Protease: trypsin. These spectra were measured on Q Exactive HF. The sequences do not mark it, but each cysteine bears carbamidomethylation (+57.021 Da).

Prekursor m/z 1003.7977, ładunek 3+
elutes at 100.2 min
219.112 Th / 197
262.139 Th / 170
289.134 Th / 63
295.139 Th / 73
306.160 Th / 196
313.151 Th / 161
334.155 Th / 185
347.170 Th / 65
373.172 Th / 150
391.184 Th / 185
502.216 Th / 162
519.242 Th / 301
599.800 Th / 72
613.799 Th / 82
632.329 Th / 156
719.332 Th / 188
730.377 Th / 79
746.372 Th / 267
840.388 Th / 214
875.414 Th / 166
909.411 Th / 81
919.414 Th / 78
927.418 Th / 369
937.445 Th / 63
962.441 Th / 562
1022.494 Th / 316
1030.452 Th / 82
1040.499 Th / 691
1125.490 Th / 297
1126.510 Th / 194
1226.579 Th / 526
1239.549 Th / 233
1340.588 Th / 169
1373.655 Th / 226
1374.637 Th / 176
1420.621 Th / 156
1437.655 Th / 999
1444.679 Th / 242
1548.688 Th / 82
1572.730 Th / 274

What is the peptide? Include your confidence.
LGTTQSHDSIWFAQPTNYSENIQEDK
Certainty: 0.99

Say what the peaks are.
mz,ion
262.139,y2
391.184,y3
519.242,y4
632.329,y5
746.372,y6
875.414,y7
962.441,y8
1125.490,y9
1239.549,y10
1340.588,y11
1437.655,y12
719.332,y12 2+
840.388,b8
927.418,b9
1040.499,b10
1226.579,b11
613.799,b11 2+
1373.655,b12
1444.679,b13
1572.730,b14
1374.637,b24 2+
373.172,y3-H2O
502.216,y4-NH3
1420.621,y12-NH3
1548.688,y13-NH3
909.411,b9-H2O
1022.494,b10-H2O
219.112,int(FA)
295.139,int(PTN-H2O)
306.160,int(WF-CO)
313.151,int(PTN)
334.155,int(WF)
347.170,int(FAQ)

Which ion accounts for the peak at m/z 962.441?
m/z 962.441 is labelled y8, which refers to the last 8 residues (SENIQEDK), charge 1+.

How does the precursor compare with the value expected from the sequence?
Using the theoretical m/z of 1003.8002, one obtains an error of -2.5 ppm.

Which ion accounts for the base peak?
The ion y12 gives the peak at m/z 1437.655; it corresponds to the last 12 residues (PTNYSENIQEDK), charge 1+.

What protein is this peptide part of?
Small ribosomal subunit protein uS3c (rps3, Q2PMP7), residues 12 to 37 (other genes whose proteins hold it: 2).